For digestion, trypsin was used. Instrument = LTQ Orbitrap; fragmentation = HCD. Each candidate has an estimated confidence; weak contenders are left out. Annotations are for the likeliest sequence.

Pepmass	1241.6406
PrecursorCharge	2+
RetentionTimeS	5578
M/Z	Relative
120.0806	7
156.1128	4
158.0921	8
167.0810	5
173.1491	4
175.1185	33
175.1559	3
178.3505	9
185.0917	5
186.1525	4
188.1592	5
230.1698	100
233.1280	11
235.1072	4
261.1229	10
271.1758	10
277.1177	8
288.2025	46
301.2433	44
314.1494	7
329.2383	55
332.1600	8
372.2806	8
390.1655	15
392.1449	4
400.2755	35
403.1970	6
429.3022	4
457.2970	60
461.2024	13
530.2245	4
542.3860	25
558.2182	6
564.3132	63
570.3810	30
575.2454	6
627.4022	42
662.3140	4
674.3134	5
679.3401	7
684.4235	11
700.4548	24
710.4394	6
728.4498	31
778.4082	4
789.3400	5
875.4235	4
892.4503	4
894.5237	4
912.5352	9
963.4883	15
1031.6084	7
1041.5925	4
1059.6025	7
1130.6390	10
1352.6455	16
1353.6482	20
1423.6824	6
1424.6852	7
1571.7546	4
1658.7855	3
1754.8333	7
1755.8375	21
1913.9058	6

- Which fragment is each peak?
  175.12 y1+ +R, 288.20 y2+ +I, 564.31 y4+ +FE, 679.34 y5+ +D, 778.41 y6+ +V, 892.45 y7+ +N, 963.49 y8+ +A, 1352.65 y11+ +PYE, 1423.68 y12+ +A, 1754.83 y15+ +PSF, 329.24 b1+ +[TMT6plex]-V, 400.28 b2+ +A, 457.30 b3+ +G, 570.38 b4+ +L, 627.40 b5+ +G, 728.45 b6+ +T, 912.54 b8+ +PS, 1059.60 b9+ +F, 1130.64 b10+ +A, 158.09 y1-NH3+, 271.18 y2-NH3+, 662.31 y5-NH3+, 875.42 y7-NH3+, 710.44 b6-H2O+, 894.52 b8-H2O+, 1041.59 b9-H2O+, 301.24 a1+, 372.28 a2+, 429.30 a3+, 542.39 a4+, 700.45 a6+, 1031.61 a9+, 167.08 int. PS-H2O, 185.09 int. PS, 233.13 int. PY-CO, 235.11 int. SF, 261.12 int. PY, 277.12 int. FE, 314.15 int. PSF-H2O, 332.16 int. PSF, 390.17 int. PYE, 392.14 int. DFE, 403.20 int. PSFA, 461.20 int. APYE, 575.25 int. PYEAN, 674.31 int. PYEANV, 120.08 Imm-F, 230.17 tag ion, 1353.65 y11+ isotope, 1424.69 y12+ isotope

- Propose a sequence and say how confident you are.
  [TMT6plex]-VAGLGTPSFAPYEANVDFEIR
Assignment confidence: secure
Close rivals: none